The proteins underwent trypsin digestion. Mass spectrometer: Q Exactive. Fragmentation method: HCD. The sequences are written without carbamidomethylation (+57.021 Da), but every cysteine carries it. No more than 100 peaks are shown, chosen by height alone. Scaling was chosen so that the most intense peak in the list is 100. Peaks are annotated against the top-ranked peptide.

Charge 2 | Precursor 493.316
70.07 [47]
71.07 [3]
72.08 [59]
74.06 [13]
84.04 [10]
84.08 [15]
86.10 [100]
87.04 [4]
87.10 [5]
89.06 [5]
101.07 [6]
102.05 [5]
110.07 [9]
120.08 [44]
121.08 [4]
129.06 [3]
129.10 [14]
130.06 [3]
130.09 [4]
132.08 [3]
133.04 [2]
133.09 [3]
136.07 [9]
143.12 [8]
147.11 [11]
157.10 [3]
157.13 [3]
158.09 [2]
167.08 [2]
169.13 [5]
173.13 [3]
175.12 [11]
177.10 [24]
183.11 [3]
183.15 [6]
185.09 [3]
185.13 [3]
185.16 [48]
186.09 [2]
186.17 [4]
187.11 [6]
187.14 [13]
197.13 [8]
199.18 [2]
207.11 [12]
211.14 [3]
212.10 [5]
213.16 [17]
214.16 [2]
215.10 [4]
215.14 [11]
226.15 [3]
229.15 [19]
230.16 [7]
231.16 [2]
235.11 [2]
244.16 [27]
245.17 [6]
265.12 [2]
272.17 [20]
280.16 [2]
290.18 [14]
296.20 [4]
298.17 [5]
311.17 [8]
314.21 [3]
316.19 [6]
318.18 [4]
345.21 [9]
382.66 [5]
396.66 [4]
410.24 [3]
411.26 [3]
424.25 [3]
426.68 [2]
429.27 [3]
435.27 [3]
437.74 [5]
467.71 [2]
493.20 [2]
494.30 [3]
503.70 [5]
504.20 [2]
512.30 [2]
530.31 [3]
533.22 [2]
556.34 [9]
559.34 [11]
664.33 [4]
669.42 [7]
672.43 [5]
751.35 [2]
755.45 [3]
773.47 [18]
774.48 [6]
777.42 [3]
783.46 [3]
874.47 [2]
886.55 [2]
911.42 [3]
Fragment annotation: y1+ 147.11, y2+ 244.16, y3+ 345.21, y5+ 559.34, y6+ 672.43, y7+ 773.47, y8+ 886.55, b2+ 213.16, b3+ 314.21, y1-H2O+ 129.10, y1-NH3+ 130.09, y2-H2O+ 226.15, y7-H2O+ 755.45, y8-NH3++ 435.27, b3-H2O+ 296.20, a2+ 185.16, LT-CO internal 187.14, LT-H2O internal 197.13, LT internal 215.14, TIT-H2O internal 298.17, TIT internal 316.19, LTIT internal 429.27, immonium P 70.07, immonium V 72.08, immonium T 74.06, immonium K-NH3 84.08, immonium L/I 86.10, immonium P isotope 71.07, immonium L/I isotope 87.10, a2+ isotope 186.17, b2+ isotope 214.16, y2+ isotope 245.17, y7+ isotope 774.48
Suggested sequence: VLTITLTPK (near certain, 99%)
PTMs: none
Elemental formula: C46H84N10O13
Calculated monoisotopic mass: 984.6219 Da
Termini: one end was not made by the enzyme